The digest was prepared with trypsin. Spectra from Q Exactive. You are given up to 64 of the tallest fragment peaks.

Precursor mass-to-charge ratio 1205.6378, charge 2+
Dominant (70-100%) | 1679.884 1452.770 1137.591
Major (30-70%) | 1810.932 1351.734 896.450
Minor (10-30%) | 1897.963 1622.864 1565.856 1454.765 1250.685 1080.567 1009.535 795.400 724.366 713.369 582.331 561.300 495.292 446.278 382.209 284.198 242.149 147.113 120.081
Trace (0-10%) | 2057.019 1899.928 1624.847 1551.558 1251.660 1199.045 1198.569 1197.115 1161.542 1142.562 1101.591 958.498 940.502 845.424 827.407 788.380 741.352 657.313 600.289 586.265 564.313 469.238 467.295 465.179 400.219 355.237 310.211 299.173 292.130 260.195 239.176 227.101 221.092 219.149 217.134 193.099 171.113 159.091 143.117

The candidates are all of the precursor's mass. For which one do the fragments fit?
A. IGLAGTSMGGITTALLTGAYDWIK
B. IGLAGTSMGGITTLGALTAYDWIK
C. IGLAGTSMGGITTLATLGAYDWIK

B, peptide IGLAGTSMGGITTLGALTAYDWIK. Matching b and y ions: 19 for A, 23 for B and 20 for C.

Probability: 0.99
Interpreted peaks:
143.117 → a2
147.113 → y1
159.091 → imm W
171.113 → b2
242.149 → int(GLA)
260.195 → y2
284.198 → b3
299.173 → int(GLAG)
355.237 → b4
446.278 → y3
465.179 → int(YDW)
495.292 → b6-18
561.300 → y4
582.331 → b7-18
713.369 → b8-18
724.366 → y5
795.400 → y6
827.407 → b10-18
845.424 → b10
896.450 → y7
940.502 → b11-18
958.498 → b11
1009.535 → y8
1080.567 → y9
1137.591 → y10
1197.115 → p-17^2
1250.685 → y11
1351.734 → y12
1452.770 → y13
1565.856 → y14
1622.864 → y15
1679.884 → y16
1810.932 → y17
1897.963 → y18